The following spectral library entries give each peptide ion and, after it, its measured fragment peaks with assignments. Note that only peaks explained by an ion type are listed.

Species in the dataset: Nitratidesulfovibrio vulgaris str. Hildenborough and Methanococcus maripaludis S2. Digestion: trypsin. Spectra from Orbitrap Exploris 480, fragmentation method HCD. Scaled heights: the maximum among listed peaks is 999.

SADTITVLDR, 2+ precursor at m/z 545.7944
131.082	375	a2
159.077	298	b2
175.120	264	y1
187.145	43	int(TI-28)
189.088	37	int(DT-28)
201.124	64	int(TV)
215.140	51	int(TI)
217.082	87	int(DT)
229.119	34	int(LD)
274.104	137	b3
290.148	47	y2
357.142	179	b4-18
375.153	181	b4
386.206	35	y3-17
403.231	118	y3
457.752	39	y8-18^2
470.227	50	b5-18
502.302	184	y4
603.349	999	y5
716.432	358	y6
817.482	263	y7
914.499	82	y8-18
932.509	425	y8
Match confidence: 99%

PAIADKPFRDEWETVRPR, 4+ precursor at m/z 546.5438
120.081	40	F immonium
141.103	408	a2
157.134	140	int(AI-28)
158.093	42	y1-17
169.098	484	b2
175.119	36	y1
185.129	68	int(AI)
244.131	35	int(DK)
272.173	27	y2
282.183	70	b3
314.699	96	y5^2
353.221	31	b4
468.247	63	b5
472.260	92	y7^2
504.520	51	y16^4
504.770	43	y16^4+i
529.942	65	y12^3
536.782	110	y8^2
542.284	33	parent-17^4
572.640	885	y13^3
610.983	180	y14^3
634.661	692	y15^3
696.036	999	y17^3
785.901	116	y12-17^2
794.409	131	y12^2
858.461	41	y13^2
907.462	27	y14-17^2
915.974	36	y14^2
942.979	40	y15-17^2
943.484	52	y15-17^2+i
951.489	67	y15^2
Match confidence: 99%

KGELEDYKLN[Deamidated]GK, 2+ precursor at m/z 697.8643
101.107	67	a1
129.102	648	y1-18
130.086	59	y1-17
136.076	58	Y immonium
147.113	121	y1
186.124	133	b2
204.135	747	y2
297.157	56	b3-18
298.141	33	b3-17
301.152	60	y3-18
315.167	112	b3
319.162	642	y3
400.256	64	a4
414.235	58	y4-18
428.251	117	b4
432.246	222	y4
520.276	49	int(DYKL)
538.787	45	b9^2
557.296	109	b5
560.343	97	y5
596.300	253	b10^2
605.307	44	y10^2
624.808	84	b11^2
633.816	417	y11^2
654.318	47	b6-18
655.293	34	b6-17
672.321	313	b6
688.862	999	parent-18^2
723.406	260	y6
807.385	34	a7
817.377	33	b7-18
835.384	210	b7
838.432	176	y7
963.482	277	b8
967.474	241	y8
1048.569	54	a9
1058.553	197	b9-18
1062.543	45	y9-18
1076.566	330	b9
1080.557	171	y9
1174.571	32	b10-17
1191.592	580	b10
1209.606	87	y10
1248.611	149	b11
1266.623	397	y11
Match confidence: 99%

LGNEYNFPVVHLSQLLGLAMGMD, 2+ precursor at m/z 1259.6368
104.053	245	M immonium
161.075	306	int(MG-28)
189.069	431	int(MG)
242.150	425	int(QL)
260.107	345	int(AMG)
265.085	423	y2
301.115	208	int(GNE)
320.112	298	int(MGM)
322.107	403	y3
373.194	226	int(GLAM)
386.203	210	a4
391.149	250	int(AMGM)
414.199	346	b4
453.149	999	y4
524.186	713	y5
674.283	332	b6-17
694.293	308	y7
838.373	475	b7
847.935	232	b15-17^2
848.440	310	b15-17^2+i
856.444	419	b15^2
932.991	505	b17-17^2
941.502	582	b17^2
989.537	245	b18-17^2
998.044	209	b18^2
1033.563	222	b19^2
1034.061	317	b19^2+i
1251.132	290	parent-17^2
1270.641	269	b11
1598.803	307	b14
1680.902	370	y16
1711.896	375	b15
1824.968	244	b16
1825.978	472	b16+i
Match confidence: 99%

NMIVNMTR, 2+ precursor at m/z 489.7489
104.053	58	M immonium
158.093	11	y1-17
175.119	63	y1
185.166	21	int(IV-28)
213.161	14	int(IV)
214.120	19	int(VN)
217.137	55	int(MI-28)
218.096	443	a2
229.065	59	b2-17
245.133	21	int(MI)
246.091	317	b2
259.142	20	y2-17
276.167	30	y2
327.203	15	int(IVN)
341.164	11	b3-18
342.149	30	b3-17
359.175	155	b3
390.181	27	y3-17
407.208	49	y3
504.224	49	y4-17
521.251	346	y4
603.295	29	y5-17
620.320	999	y5
716.378	19	y6-17
733.404	940	y6
864.448	36	y7
Match confidence: 99%